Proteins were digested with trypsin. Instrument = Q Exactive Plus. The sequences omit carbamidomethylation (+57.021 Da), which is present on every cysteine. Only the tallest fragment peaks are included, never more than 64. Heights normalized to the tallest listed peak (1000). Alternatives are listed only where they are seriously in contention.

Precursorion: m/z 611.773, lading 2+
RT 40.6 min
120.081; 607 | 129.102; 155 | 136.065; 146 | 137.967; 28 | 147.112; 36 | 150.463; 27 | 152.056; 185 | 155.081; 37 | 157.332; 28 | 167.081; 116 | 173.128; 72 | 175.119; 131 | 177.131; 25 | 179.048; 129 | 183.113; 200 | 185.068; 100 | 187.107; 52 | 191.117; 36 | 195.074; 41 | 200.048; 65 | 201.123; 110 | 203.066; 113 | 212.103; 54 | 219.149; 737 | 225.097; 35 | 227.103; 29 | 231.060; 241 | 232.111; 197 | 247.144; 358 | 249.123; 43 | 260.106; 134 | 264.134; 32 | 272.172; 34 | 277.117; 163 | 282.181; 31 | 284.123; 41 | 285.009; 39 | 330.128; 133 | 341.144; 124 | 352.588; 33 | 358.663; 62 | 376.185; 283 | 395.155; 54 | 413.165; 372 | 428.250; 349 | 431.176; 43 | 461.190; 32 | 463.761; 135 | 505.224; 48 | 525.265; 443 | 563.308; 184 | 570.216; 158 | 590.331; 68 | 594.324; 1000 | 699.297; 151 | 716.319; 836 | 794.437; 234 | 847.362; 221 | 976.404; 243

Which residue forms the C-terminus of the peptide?
Lysine, symbol K.

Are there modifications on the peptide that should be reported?
No, there is none to report.

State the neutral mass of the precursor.
Applying (m/z − 1.00728) × 2 yields 1221.531 Da.

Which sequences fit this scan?
VFEMPNENDK [0.99]

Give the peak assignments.
  120.081 immonium F
  129.102 y1-H2O+
  147.112 y1+
  219.149 a2+
  247.144 b2+
  341.144 int. PNE
  358.663 y6++
  376.185 b3+
  505.224 y4+
  570.216 int. PNEND
  699.297 y6-NH3+
  716.319 y6+
  847.362 b7+
  976.404 y8+

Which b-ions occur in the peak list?
b2, b3 and b7.